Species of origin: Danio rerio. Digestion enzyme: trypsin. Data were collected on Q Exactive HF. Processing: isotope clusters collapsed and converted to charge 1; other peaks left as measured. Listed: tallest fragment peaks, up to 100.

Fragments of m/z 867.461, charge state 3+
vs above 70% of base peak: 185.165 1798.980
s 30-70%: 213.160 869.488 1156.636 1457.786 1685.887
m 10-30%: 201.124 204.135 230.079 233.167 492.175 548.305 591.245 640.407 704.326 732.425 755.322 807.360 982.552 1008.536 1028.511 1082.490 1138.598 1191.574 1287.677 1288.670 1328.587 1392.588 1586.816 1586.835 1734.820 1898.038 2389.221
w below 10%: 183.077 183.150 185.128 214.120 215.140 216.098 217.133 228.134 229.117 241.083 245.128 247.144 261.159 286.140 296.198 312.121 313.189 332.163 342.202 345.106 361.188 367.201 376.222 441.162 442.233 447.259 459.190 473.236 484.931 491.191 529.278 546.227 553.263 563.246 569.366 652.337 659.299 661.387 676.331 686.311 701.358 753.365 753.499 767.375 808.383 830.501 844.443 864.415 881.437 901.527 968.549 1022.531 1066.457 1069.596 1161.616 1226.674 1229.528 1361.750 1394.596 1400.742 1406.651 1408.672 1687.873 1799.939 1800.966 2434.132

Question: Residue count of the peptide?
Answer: 24 residues in total.

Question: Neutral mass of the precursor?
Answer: Neutral mass: 2599.361 Da; formula: (m/z − 1.00728) × 3.

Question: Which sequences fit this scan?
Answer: VINDNFVIVEGLMSTVHAITATQK (99%)

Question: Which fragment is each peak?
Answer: a2 (185.17); y17 (1798.98); y16 (1685.89); y14 (1457.79); y11 (1156.64); y8 (869.49); b2 (213.16); y15 (1586.82); y12 M+1 (1288.67); y12 (1287.68); y18 (1898.04); int. ND (230.08); y7 (732.43); y5 (548.31); int. TV (201.12); int. NDNF (491.19); b6-17 (686.31); int. VE (229.12); int. VEG (286.14); y9 (968.55); int. IT (215.14); y6 (661.39); y3 (376.22); y4 (447.26); y10 (1069.60); int. IVE (342.20); int. IN (228.13); int. LMS (332.16); int. NFV (361.19); int. AI (185.13); b4 (442.23); int. FV (247.14); y13 (1400.74)

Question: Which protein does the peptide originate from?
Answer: Glyceraldehyde-3-phosphate dehydrogenase (gapdh, Q5XJ10), residues 161 to 184.

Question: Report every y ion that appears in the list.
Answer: y3, y4, y5, y6, y7, y8, y9, y10, y11, y12, y13, y14, y15, y16, y17 and y18.